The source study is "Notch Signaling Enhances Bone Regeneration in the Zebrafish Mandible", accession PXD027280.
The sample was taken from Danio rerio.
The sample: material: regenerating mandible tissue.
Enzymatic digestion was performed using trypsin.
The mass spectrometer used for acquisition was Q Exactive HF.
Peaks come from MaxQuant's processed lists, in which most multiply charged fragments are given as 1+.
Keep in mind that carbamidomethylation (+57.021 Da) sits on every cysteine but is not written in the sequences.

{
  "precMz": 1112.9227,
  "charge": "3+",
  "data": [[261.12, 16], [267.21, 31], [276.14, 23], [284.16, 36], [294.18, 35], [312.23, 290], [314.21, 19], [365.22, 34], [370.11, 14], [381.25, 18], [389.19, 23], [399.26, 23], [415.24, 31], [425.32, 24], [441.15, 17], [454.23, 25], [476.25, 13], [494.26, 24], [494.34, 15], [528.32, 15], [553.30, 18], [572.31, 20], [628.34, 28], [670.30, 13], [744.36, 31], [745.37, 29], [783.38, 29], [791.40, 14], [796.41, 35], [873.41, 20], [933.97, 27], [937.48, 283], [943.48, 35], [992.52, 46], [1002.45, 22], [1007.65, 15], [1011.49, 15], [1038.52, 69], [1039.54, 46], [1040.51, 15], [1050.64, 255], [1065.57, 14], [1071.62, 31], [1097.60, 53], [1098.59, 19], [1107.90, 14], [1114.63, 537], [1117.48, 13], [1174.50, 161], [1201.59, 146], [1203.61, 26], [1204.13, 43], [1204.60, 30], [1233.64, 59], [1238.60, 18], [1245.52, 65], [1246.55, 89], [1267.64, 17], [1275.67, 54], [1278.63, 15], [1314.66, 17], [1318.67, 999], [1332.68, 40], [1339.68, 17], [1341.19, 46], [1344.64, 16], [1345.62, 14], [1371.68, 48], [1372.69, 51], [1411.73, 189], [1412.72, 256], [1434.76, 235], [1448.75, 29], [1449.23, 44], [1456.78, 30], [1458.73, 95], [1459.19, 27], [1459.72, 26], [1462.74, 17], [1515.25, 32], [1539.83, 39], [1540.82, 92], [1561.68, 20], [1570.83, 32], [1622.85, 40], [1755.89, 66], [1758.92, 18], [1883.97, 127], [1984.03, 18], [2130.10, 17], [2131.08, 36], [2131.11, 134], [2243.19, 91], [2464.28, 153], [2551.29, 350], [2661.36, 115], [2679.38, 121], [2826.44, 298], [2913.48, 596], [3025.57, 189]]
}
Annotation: 937.48 = y8, 1038.52 = y9 +T, 1201.59 = y10 +Y, 1314.66 = y11 +I, 1411.73 = y12 +P, 1539.83 = y13 +K, 1755.89 = y15 +TD, 1883.97 = y16 +Q, 2130.10 = y18 +FV, 1065.57 = y18++, 2243.19 = y19 +I, 1203.61 = y20++ +Y, 1275.67 = y22++ +SG, 1339.68 = y23++ +Q, 3025.57 = y26 +LSF, 312.23 = b3 +VVL, 425.32 = b4 +L, 933.97 = y16-NH3++, 2661.36 = y23-NH3, 494.34 = b5-H2O, 314.21 = internal LLS, 572.31 = internal PIYTP
Assignment: VVLLSFQSGYIFVQTDKPIYTPSSTVQYR [99%]
Formula: C156H238N36O45 | Intensity explained: 23% | Cleavages seen: 15 of 28 | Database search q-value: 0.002 | Source protein: Complement C3a.1 precursor (c3a.1, A0A8M1P7C1) | Taxon: Danio rerio | Neutral mass: 3335.746 Da